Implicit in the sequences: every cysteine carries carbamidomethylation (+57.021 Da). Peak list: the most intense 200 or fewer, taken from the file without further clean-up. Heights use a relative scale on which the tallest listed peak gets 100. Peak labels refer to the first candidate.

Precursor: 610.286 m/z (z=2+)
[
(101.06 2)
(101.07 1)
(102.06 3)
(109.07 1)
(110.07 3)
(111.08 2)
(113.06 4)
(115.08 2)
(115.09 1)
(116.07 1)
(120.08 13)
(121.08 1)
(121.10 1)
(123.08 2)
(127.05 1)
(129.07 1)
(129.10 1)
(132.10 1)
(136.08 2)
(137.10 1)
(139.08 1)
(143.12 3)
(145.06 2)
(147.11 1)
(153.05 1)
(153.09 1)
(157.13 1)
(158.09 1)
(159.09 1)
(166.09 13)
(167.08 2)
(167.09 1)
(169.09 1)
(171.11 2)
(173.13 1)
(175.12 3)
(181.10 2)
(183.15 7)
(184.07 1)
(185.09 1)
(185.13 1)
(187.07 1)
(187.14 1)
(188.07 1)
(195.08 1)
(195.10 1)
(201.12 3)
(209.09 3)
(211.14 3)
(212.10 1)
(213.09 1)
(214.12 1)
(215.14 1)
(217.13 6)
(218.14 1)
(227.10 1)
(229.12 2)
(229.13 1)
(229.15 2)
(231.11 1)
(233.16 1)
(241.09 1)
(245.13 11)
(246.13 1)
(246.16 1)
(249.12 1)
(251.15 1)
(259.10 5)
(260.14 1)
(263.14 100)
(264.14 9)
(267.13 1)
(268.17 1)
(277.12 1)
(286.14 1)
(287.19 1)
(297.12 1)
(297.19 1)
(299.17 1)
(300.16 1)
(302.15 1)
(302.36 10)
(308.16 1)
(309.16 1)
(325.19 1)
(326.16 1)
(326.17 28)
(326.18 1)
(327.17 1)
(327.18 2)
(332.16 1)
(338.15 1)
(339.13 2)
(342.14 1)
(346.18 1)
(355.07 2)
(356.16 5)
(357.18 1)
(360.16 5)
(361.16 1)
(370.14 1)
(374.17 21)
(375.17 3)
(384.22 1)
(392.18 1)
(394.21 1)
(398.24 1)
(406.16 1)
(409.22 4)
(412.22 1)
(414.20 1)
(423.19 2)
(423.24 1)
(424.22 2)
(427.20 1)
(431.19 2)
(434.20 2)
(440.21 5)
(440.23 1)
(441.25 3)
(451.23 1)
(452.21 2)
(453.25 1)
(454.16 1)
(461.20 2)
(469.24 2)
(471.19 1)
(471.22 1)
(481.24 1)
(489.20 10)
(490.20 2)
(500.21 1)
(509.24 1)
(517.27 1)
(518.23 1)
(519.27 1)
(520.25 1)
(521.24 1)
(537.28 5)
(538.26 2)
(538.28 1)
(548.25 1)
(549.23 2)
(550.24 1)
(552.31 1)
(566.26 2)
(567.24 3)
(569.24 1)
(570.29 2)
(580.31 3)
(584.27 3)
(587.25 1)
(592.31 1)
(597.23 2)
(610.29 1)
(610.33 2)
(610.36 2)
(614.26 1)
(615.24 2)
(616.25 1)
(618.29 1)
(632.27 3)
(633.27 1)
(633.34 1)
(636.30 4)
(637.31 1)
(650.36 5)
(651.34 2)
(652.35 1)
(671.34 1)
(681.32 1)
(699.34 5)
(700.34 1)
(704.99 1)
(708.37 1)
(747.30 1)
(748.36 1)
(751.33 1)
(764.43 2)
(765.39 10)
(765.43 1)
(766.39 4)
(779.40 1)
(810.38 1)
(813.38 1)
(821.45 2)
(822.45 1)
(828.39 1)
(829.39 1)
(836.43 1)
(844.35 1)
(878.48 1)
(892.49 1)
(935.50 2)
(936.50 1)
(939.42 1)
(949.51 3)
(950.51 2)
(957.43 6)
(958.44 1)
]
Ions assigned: 102.06 imm. E | 120.08 imm. F | 121.08 imm. F 13C | 127.05 b2-18 | 145.06 b2 | 166.09 y1 | 167.09 y1 13C | 183.15 PI-28 internal | 185.09 DP-28 internal | 201.12 ID-28 internal | 209.09 EP-18 internal | 211.14 PI internal | 212.10 NP internal | 213.09 DP internal | 227.10 EP internal | 229.12 ID internal | 231.11 a3 | 241.09 b3-18 | 245.13 y2-18 | 246.13 y2-18 13C | 249.12 FE-28 internal | 259.10 b3 | 263.14 y2 | 264.14 y2 13C | 277.12 FE internal | 325.19 NPI internal | 326.17 PID internal | 327.18 PID internal 13C | 338.15 b4-18 | 339.13 b4-17 | 356.16 b4 | 360.16 DPF internal | 361.16 DPF internal 13C | 374.17 y3-18 | 375.17 y3-18 13C | 392.18 y3 | 412.22 SNPI internal | 440.21 NPID internal | 441.25 a5 | 451.23 b5-18 | 452.21 b5-17 | 469.24 b5 | 471.22 PFEP internal | 489.20 DPFE internal | 490.20 DPFE internal 13C | 521.24 y4-18 | 566.26 b6-18 | 567.24 b6-17 | 570.29 PIDPF internal | 584.27 b6 | 610.29 precursor^2+ | 618.29 y5-18 | 636.30 y5 | 637.31 y5 13C | 681.32 b7 | 699.34 PIDPFE internal | 700.34 PIDPFE internal 13C | 751.33 y6 | 810.38 b8-18 | 828.39 b8 | 829.39 b8 13C | 939.42 b9-18 | 957.43 b9 | 958.44 b9 13C
Candidate sequences:
- GSNPIDPFEPF - near certain, 99%
Modified residues: none
Molecular formula: C57H78N12O18
Monoisotopic mass: 1218.5557 Da
Explained intensity: 64%
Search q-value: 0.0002
Order not shown by the fragments: G1-S2

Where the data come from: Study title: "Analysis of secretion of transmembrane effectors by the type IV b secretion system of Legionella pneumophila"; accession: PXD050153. The sample derives from Legionella pneumophila. The digest was prepared with trypsin. The instrument in this experiment was Q Exactive; ions were fragmented by HCD.